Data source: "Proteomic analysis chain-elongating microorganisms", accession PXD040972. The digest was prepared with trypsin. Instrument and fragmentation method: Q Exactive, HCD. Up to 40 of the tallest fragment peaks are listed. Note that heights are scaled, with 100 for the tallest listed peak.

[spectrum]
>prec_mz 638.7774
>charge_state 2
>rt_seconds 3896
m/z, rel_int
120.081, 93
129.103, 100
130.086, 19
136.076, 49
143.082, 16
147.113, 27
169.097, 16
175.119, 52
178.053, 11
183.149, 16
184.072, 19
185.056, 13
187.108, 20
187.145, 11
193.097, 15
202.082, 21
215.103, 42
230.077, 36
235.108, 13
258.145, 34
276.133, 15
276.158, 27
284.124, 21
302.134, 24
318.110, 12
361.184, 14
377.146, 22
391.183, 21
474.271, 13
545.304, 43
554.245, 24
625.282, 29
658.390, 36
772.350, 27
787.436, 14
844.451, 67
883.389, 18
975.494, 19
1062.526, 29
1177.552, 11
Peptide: NDFQFAYDEK 0.99
Elemental formula: C58H77N13O20
Theoretical neutral mass: 1275.5408 Da
Error: -0.4 ppm
Share of listed intensity explained: 52%
Bond coverage: 8 of 9
Neutral mass: 1275.540 Da
Residues whose order the peaks leave open: N1-D2
Labelled peaks:
m/z 120.08: Imm-F
m/z 129.10: y1-H2O
m/z 130.09: y1-NH3
m/z 136.08: Imm-Y
m/z 147.11: y1
m/z 202.08: a2
m/z 230.08: b2
m/z 235.11: internal AY
m/z 258.15: y2-H2O
m/z 276.13: internal FQ
m/z 276.16: y2
m/z 377.15: b3
m/z 391.18: y3
m/z 554.25: y4
m/z 625.28: y5
m/z 772.35: y6
m/z 883.39: y7-NH3